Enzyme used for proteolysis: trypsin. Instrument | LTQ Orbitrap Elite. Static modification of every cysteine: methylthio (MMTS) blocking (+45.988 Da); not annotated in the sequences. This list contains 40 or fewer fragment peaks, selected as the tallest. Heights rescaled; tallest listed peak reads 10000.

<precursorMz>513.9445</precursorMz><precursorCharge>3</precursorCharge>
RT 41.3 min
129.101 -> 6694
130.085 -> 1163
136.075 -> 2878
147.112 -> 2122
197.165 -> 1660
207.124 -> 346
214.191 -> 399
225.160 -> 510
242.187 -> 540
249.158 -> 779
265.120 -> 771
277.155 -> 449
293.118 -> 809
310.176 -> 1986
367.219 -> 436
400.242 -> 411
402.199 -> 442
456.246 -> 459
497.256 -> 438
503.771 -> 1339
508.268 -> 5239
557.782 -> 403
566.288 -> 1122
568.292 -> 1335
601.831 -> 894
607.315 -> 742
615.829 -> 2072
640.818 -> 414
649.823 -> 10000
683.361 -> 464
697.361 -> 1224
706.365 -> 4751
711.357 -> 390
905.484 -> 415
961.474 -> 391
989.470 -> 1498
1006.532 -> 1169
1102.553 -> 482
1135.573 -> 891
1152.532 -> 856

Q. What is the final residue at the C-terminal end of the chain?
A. K, lysine.

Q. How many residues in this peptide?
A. 13 residues long.

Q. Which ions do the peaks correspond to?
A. 649.823 (y11++) | 129.101 (y1-H2O) | 508.268 (p-NH3+++) | 706.365 (y12++) | 136.075 (immonium Y) | 147.112 (y1) | 615.829 (b11++) | 310.176 (y2) | 503.771 (y9++) | 568.292 (y10++) | 697.361 (b12++) | 1006.532 (y9) | 130.085 (y1-NH3) | 566.288 (b10++) | 1135.573 (y10) | 249.158 (IY-CO internal) | 607.315 (b11-NH3++) | 242.187 (b2) | 225.160 (b2-NH3) | 277.155 (IY internal) | 367.219 (y6++) | 905.484 (y8) | 640.818 (y11-H2O++) | 557.782 (b10-NH3++) | 214.191 (a2)

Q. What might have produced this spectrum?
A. KIYETGDRPAVYK [99%]

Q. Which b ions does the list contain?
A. b2, b10, b11 and b12.

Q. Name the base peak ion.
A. At m/z 649.823 the ion is y11++, which denotes the last 11 residues (YETGDRPAVYK), charge 2+.